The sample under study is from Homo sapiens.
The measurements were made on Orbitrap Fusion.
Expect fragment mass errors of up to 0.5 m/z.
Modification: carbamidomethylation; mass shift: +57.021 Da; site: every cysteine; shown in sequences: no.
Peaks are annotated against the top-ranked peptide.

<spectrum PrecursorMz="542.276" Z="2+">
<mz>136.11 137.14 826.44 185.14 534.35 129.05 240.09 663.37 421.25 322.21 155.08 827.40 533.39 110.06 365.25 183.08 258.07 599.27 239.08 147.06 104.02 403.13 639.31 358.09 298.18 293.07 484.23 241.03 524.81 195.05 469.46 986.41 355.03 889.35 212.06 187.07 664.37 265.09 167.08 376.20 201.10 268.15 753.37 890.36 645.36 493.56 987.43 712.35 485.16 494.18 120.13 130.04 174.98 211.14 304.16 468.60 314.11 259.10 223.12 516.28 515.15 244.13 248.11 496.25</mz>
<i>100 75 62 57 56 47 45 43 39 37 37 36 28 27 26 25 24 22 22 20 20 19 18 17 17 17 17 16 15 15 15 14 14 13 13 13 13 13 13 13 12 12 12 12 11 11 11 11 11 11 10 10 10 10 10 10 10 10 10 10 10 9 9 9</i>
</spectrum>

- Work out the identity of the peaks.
  Imm-H: 110.06
Imm-Y: 136.11
y(1)-H2O+: 167.08
y(1)+: 185.14
b(2)-H2O+: 240.09
b(2)+: 258.07
y(2)-H2O+: 304.16
y(2)+: 322.21
b(3)-H2O+: 403.13
y(3)+: 421.25
precursor-H2O++: 533.39
y(4)+: 534.35
y(5)-H2O+ or b(5)-H2O+: 645.36
y(5)+: 663.37
y(5)+ isotope: 664.37
y(6)+: 826.44
y(6)+ isotope: 827.40

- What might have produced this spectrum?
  {"EQYELVHR[+10.0083]": "99%"}

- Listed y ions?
  y1, y2, y3, y4, y5 and y6.

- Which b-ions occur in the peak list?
  b2.